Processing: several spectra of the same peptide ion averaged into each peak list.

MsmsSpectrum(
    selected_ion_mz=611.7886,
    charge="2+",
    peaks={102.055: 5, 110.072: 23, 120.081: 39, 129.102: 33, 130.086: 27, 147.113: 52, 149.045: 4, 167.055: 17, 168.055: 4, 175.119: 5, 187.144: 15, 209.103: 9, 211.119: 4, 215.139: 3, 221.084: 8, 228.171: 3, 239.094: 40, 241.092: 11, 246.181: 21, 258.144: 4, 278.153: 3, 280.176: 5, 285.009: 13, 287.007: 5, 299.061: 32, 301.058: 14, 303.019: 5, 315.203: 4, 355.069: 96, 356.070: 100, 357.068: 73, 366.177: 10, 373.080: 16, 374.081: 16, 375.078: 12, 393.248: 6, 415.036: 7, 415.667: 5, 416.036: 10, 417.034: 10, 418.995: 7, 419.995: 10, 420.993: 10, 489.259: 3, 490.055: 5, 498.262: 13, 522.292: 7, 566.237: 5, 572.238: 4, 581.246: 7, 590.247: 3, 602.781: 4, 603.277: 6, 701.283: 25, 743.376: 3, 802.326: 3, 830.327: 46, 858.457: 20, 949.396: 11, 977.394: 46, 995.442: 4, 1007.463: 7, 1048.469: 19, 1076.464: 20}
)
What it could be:
- ARDENDEFVK, firm
Mods: none; From protein: 2,3-bisphosphoglycerate-independent phosphoglycerate mutase (gpmI, P37689); Residues: 228-237; Order not fixed by the main ion series: A1-D6
Assigned peaks:
* 147.113 = y1+
* 246.181 = y2+
* 393.248 = y3+
* 522.292 = y4+
* 701.283 = b6+
* 830.327 = b7+
* 415.667 = b7++
* 977.394 = b8+
* 1076.464 = b9+
* 129.102 = y1-H2O+
* 130.086 = y1-NH3+
* 228.171 = y2-H2O+
* 211.119 = b2-NH3+
* 802.326 = a7+
* 949.396 = a8+
* 1048.469 = a9+
* 602.781 = prec-H2O++
* 603.277 = prec-NH3++
* 102.055 = E immonium
* 120.081 = F immonium

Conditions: Source species: Escherichia coli. Ions fragmented via HCD.